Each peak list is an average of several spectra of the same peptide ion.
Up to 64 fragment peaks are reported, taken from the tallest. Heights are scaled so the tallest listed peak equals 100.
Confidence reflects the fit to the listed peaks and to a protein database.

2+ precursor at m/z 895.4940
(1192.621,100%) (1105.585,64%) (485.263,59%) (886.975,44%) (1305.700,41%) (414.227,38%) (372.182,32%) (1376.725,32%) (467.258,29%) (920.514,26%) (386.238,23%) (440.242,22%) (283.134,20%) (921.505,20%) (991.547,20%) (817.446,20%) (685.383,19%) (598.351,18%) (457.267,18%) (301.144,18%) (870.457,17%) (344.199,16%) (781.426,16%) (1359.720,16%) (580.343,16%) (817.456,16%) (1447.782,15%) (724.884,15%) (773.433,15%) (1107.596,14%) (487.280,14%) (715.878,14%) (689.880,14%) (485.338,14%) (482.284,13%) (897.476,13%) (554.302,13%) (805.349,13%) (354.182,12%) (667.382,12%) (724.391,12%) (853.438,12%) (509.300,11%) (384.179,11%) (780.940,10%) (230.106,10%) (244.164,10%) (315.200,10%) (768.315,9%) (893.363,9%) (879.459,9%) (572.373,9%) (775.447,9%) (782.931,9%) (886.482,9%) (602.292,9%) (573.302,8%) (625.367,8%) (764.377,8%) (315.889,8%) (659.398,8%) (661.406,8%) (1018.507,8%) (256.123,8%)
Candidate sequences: {"ASALAALSNAFNSSLKPK": "99%"}
Mods: none
Formula: C79H132N22O25
Monoisotopic mass: 1788.9734 Da
Intensity explained: 68%
Peak identities:
mz,ion
230.11,b3
244.16,y2
386.24,a5
414.23,b5
457.27,a6
467.26,b6-H2O
485.26,b6
485.34,y4
487.28,y9-H2O^2
572.37,y5
580.34,b7-H2O
598.35,b7
659.40,y6
667.38,b8-H2O
685.38,b8
715.88,y14-NH3^2
724.39,y14^2
724.88,y14^2 isotope
773.43,y7
780.94,y15^2
781.43,b9-H2O
853.44,b10-NH3
870.46,b10
886.48,parent-H2O^2
886.98,parent-NH3^2
920.51,y8
921.51,y8 isotope
991.55,y9
1105.59,y10
1192.62,y11
1305.70,y12
1359.72,y13-NH3
1376.73,y13
1447.78,y14

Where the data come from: The sample derives from Zea mays. Method used for fragmentation: CID.